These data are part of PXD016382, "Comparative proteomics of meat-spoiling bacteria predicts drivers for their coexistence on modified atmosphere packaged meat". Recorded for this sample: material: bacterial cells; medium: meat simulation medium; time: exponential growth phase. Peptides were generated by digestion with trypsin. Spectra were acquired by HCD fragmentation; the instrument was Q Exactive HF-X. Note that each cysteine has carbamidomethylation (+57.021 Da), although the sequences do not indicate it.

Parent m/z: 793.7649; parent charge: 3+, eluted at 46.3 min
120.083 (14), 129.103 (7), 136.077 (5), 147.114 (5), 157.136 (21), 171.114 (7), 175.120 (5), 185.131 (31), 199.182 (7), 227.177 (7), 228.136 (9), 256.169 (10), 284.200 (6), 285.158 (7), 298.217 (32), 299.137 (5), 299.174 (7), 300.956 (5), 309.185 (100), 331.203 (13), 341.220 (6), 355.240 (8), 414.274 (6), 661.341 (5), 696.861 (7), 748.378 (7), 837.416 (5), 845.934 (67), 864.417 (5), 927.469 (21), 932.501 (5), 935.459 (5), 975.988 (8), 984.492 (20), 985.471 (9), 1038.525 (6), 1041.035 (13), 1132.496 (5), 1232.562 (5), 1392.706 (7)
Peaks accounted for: 147.114 is y1, 331.203 is y3, 661.341 is y6, 171.114 is b2, 284.200 is b3, 129.103 is y1-H2O
Shortlist:
#1 VAIVEKEHIGGVCLNVGCIPSK - fairly high
#2 AIILNYPSNPTGVTYNREEVK via the M+1 peak - very low
More than one peptide fits the precursor and some of the fragments.
Precursor error: +11.7 ppm | Matched intensity: 8% | Backbone bonds with an ion: 5 of 21 | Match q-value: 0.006 | Taxon: Carnobacterium maltaromaticum | Stretches of unproven order: V1-A2, V4-V16, G17-I19, P20-S21